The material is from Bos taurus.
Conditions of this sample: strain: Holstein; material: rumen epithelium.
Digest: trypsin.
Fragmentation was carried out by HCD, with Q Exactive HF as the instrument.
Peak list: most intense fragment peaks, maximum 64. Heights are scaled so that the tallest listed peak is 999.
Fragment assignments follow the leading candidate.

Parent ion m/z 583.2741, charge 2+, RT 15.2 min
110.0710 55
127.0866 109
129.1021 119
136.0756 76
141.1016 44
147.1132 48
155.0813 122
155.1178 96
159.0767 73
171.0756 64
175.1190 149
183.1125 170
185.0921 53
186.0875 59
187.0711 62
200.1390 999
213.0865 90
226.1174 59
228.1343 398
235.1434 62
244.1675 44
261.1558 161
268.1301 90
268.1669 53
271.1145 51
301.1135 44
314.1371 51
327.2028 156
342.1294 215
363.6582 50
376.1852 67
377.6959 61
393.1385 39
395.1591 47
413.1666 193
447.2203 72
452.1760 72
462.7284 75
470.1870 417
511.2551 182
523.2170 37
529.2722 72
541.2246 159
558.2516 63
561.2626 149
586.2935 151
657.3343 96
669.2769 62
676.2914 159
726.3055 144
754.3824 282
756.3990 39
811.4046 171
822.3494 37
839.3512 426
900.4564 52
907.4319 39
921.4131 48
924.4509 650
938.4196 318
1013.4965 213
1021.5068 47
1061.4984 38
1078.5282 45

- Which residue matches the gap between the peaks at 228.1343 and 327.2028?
  Subtraction gives 99.0685, which matches the residue mass of valine (V) (99.0684).

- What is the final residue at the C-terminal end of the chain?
  Lysine (K).

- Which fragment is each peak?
  129.10 y1-H2O, 136.08 Y immonium, 147.11 y1, 200.14 a2, 228.13 b2, 261.16 y2, 301.11 int(DNA), 327.20 b3, 376.19 y3, 393.14 int(YDN), 447.22 y4, 561.26 y5, 676.29 y6, 839.35 y7, 938.42 y8

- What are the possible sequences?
  - NLVYDNADNK - 99%

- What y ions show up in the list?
  y1, y2, y3, y4, y5, y6, y7 and y8.

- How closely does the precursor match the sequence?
  The m/z should be 583.2778 in theory, so the error is -6.4 ppm.

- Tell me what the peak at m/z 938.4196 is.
  Identity of m/z 938.4196: y8 - the last 8 residues (VYDNADNK), charge 1+.

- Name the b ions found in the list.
  b2 and b3.